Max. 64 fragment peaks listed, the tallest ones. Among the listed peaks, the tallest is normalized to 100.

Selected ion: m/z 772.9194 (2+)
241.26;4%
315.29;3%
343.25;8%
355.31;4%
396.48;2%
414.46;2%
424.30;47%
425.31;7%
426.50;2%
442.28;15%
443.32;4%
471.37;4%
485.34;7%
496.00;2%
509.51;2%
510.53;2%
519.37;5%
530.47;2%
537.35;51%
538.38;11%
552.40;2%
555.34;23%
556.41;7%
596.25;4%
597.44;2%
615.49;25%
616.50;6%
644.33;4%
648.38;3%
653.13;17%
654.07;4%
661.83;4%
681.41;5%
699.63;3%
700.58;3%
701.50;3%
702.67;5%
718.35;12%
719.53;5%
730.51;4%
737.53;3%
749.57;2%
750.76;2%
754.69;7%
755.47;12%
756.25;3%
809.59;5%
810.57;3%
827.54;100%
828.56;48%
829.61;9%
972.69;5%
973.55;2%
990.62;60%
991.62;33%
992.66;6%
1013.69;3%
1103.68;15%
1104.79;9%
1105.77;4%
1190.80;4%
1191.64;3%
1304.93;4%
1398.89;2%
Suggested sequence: (fo)-LVNSLYPDGSKPVK - 0.90
Mods: formylation on the N-terminus; Monoisotopic mass: 1543.8246 Da; Explained intensity: 77%; Cleavages seen: 10 of 13; From protein: Transgelin (TAGLN, Q01995); Protein positions: 65-78; Protein's organism: Homo sapiens; Precursor neutral mass: 1543.824 Da; Stretches of unproven order: L1-V2, G9-S10, P12-V13
Peak assignments: 827.54 y8, 990.62 y9, 537.35 b5-H2O, 828.56 y8 isotope, 424.30 b4-H2O, 991.62 y9 isotope, 615.49 y6, 555.34 b5, 653.13 y12++, 1103.68 y10, 442.28 b4, 718.35 b6, 1104.79 y10 isotope, 343.25 y3, 556.41 b5 isotope, 616.50 y6 isotope, 809.59 y8-H2O, 719.53 b6 isotope, 1190.80 y11, 730.51 y7, 355.31 b3, 443.32 b4 isotope, 471.37 y4, 241.26 b2, 1191.64 y11 isotope, 552.40 y10++, 1398.89 b13

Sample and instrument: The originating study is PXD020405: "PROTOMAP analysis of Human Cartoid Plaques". Sample origin: Homo sapiens. Peptides were generated by digestion with trypsin. Dissociation method: CID. Fragment tolerance: 0.5 m/z.